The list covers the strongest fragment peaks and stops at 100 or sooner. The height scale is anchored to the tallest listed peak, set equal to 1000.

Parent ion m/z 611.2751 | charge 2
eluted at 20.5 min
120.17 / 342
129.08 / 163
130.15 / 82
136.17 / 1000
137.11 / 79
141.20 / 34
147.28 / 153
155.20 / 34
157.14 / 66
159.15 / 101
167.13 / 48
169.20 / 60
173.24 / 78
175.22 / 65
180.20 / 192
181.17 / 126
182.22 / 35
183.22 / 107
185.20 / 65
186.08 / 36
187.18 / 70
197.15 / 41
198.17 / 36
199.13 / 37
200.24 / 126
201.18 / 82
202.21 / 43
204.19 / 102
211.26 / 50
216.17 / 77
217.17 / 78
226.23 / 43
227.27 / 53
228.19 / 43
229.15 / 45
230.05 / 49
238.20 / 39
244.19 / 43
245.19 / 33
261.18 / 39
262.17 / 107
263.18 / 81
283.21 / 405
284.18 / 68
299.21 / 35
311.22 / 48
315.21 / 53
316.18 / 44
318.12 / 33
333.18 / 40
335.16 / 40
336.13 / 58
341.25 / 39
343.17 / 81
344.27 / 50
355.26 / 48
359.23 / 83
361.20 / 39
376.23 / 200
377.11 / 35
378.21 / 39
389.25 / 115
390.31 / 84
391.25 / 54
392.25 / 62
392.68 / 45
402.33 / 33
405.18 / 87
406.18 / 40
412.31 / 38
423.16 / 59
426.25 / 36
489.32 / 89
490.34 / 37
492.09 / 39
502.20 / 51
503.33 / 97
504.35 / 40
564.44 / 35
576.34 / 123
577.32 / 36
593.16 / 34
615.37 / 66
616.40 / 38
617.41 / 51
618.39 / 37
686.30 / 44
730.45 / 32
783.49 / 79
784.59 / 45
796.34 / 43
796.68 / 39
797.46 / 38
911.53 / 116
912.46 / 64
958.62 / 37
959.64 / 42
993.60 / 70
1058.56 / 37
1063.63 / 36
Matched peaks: y1 = 147.28, y2 = 262.17, y3 = 376.23, y4 = 489.32, y5 = 576.34, y7 = 796.34, y8 = 911.53, y9 = 1058.56, b2 = 311.22, b3 = 426.25, y1-H2O = 129.08, y2-H2O = 244.19, y3-NH3 = 359.23, a2 = 283.21, imm F = 120.17, y3 isotope = 377.11, y4 isotope = 490.34, y5 isotope = 577.32, y8 isotope = 912.46
Top hit: YFDGYSINDK (prob. 0.99)
Chemical formula: C56H76N12O19 | Error: +0.6 ppm | Explained intensity: 28% | Backbone bonds with an ion: 8 of 9 | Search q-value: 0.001 | Species: Apis mellifera | Cleavage: one end was not made by the enzyme | Order not fixed by the main ion series: G4-Y5

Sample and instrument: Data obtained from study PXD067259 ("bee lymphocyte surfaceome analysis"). Origin (species): Apis mellifera. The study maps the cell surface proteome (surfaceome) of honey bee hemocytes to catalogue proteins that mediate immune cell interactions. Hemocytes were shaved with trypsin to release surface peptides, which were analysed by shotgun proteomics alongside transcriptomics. Conditions of this sample: material: hemocytes; extract: cell-surface tryptic shaving peptides. Enzyme used for proteolysis: trypsin. Instrument: Orbitrap Exploris 240, HCD. Fragment m/z values are accurate only to about 0.5.